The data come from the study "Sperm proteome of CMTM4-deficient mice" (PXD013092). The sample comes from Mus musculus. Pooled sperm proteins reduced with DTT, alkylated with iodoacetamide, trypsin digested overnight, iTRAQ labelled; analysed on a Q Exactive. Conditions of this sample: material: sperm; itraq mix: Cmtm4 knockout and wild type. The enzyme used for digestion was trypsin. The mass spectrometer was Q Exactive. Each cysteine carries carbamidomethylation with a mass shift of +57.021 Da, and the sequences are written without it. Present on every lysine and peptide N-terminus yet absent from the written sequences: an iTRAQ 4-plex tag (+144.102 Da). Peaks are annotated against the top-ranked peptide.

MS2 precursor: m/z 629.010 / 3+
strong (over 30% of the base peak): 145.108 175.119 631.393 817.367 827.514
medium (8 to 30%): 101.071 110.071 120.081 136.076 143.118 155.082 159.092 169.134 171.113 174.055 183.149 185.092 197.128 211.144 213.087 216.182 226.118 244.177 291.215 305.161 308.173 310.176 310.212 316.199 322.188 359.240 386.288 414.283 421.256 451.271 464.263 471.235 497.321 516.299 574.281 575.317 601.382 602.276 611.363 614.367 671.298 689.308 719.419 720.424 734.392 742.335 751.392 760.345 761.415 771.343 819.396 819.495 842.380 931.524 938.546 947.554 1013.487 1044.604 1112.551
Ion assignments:
mz,ion
175.119,y1
322.188,y2
421.256,y3
631.393,y5
316.199,y5^2
827.514,y7
308.173,b1
471.235,b2
602.276,b3
689.308,b4
760.345,b5
817.367,b6
305.161,y2-NH3
614.367,y5-NH3
938.546,y8-NH3
671.298,b4-H2O
742.335,b5-H2O
574.281,a3
143.118,int GL-CO
169.134,int PV-CO
171.113,int GL
183.149,int PI-CO
197.128,int PV
211.144,int PI
226.118,int QP
310.212,int VPI
101.071,Imm-Q
120.081,Imm-F
136.076,Imm-Y
145.108,tag ion
Top candidate: YYMSAGLQPVPIVFR
Posterior probability: 0.99
Mods: only the fixed ones | Molecular formula: C87[13C]3H137N20[15N]O21S | Theoretical neutral mass: 1884.0090 Da | Matched intensity: 59% | Protein's organism: Mus musculus | Observed mass: 1884.008 Da